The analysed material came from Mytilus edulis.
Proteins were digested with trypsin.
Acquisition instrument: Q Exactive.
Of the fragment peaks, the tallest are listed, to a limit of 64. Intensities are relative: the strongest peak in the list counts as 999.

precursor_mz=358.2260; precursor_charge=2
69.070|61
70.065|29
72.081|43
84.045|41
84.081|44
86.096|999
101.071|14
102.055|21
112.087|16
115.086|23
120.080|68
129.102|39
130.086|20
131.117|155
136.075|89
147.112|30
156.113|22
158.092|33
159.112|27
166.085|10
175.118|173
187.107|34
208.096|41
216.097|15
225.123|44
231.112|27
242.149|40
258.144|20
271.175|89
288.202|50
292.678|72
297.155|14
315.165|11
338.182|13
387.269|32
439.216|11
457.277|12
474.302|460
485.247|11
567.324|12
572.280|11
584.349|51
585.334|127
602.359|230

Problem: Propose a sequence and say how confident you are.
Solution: AGISVIR (90%)

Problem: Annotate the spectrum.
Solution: 72.081 immonium V | 86.096 immonium L/I | 101.071 a2+ | 112.087 immonium R-NH3 | 158.092 y1-NH3+ | 159.112 internal-SV-CO | 175.118 y1+ | 187.107 internal-SV | 242.149 b3+ | 258.144 internal-GIS | 271.175 y2-NH3+ | 288.202 y2+ | 387.269 y3+ | 457.277 y4-NH3+ | 474.302 y4+

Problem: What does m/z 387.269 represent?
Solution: m/z 387.269 corresponds to y3+, i.e. the last 3 residues (VIR), charge 1+.

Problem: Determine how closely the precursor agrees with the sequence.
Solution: Referenced to the computed m/z of 358.2267, the error is -1.9 ppm.